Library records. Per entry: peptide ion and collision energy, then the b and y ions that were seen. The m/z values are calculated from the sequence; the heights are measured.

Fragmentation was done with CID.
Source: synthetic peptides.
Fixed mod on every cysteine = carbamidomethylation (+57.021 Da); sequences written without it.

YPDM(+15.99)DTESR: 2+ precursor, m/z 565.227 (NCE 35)
261.123 | 4.0 b2
262.151 | 22.0 y2
376.150 | 4.0 b3
391.194 | 3.0 y3
435.169 | 5.0 y7(2+)
483.695 | 100.0 y8(2+)
492.241 | 13.0 y4
523.186 | 2.0 b4
607.268 | 10.0 y5
638.213 | 7.0 b5
754.304 | 8.0 y6
868.303 | 13.0 b7
869.331 | 27.0 y7
966.383 | 5.0 y8

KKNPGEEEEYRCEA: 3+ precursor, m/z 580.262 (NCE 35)
219.098 | 1.9 y2
257.197 | 5.6 b2
327.682 | 11.1 b6(2+)
349.650 | 7.4 y5(2+)
371.240 | 13.0 b3
379.128 | 14.8 y3
392.203 | 13.0 b7(2+)
414.171 | 9.3 y6(2+)
456.725 | 59.3 b8(2+)
468.293 | 5.6 b4
478.693 | 3.7 y7(2+)
521.246 | 94.4 b9(2+)
525.314 | 5.6 b5
535.229 | 87.1 y4
543.214 | 14.8 y8(2+)
602.778 | 24.1 b10(2+)
636.246 | 9.3 y10(2+)
654.357 | 18.5 b6
680.828 | 40.8 b11(2+)
684.772 | 59.3 y11(2+)
698.293 | 100.0 y5
741.794 | 25.9 y12(2+)
760.844 | 29.6 b12(2+)
783.400 | 14.8 b7
805.841 | 53.7 y13(2+)
825.365 | 94.4 b13(2+)
827.335 | 74.1 y6
912.442 | 9.3 b8
956.378 | 29.6 y7
1041.485 | 3.7 b9
1085.420 | 9.3 y8

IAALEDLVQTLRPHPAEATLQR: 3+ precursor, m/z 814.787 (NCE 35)
256.166 | 7.0 b3
369.250 | 5.0 b4
443.243 | 5.0 y8(2+)
498.292 | 8.0 b5
511.773 | 1.0 y9(2+)
517.309 | 3.0 y4
560.299 | 8.0 y10(2+)
588.346 | 7.0 y5
613.319 | 11.0 b6
638.349 | 40.0 y11(2+)
662.385 | 8.0 b12(2+)
694.891 | 20.0 y12(2+)
710.912 | 76.0 b13(2+)
717.389 | 6.0 y6
726.403 | 10.0 b7
745.415 | 31.0 y13(2+)
779.441 | 21.0 b14(2+)
788.426 | 4.0 y7
809.445 | 4.0 y14(2+)
825.472 | 5.0 b8
827.967 | 1.0 b15(2+)
858.979 | 60.0 y15(2+)
863.486 | 4.0 b16(2+)
885.479 | 29.0 y8
915.521 | 40.0 y16(2+)
928.007 | 5.0 b17(2+)
953.530 | 4.0 b9
963.526 | 3.0 b18(2+)
973.034 | 73.0 y17(2+)
1022.538 | 3.0 y9
1037.556 | 100.0 y18(2+)
1054.578 | 3.0 b10
1070.592 | 1.0 b20(2+)
1094.098 | 43.0 y19(2+)
1119.591 | 31.0 y10
1129.616 | 61.0 y20(2+)
1134.621 | 5.0 b21(2+)
1165.135 | 16.0 y21(2+)
1167.662 | 1.0 b11
1323.763 | 11.0 b12
1557.875 | 2.0 b14

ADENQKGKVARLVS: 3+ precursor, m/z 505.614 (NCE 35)
187.071 | 22.2 b2
316.114 | 8.9 b3
322.708 | 6.7 y6(2+)
343.659 | 4.4 b6(2+)
386.756 | 8.9 y7(2+)
415.266 | 20.0 y8(2+)
430.157 | 6.7 b4
436.217 | 17.8 b8(2+)
474.303 | 17.8 y4
479.314 | 64.5 y9(2+)
485.751 | 53.3 b9(2+)
521.270 | 4.4 b10(2+)
543.343 | 17.8 y10(2+)
545.341 | 68.9 y5
558.215 | 13.3 b5
599.320 | 8.9 b11(2+)
600.365 | 57.8 y11(2+)
644.409 | 100.0 y6
655.862 | 91.1 b12(2+)
664.886 | 100.0 y12(2+)
686.310 | 8.9 b6
705.397 | 42.2 b13(2+)
722.399 | 71.1 y13(2+)
743.332 | 8.9 b7
772.504 | 2.2 y7
829.525 | 6.7 y8
871.427 | 6.7 b8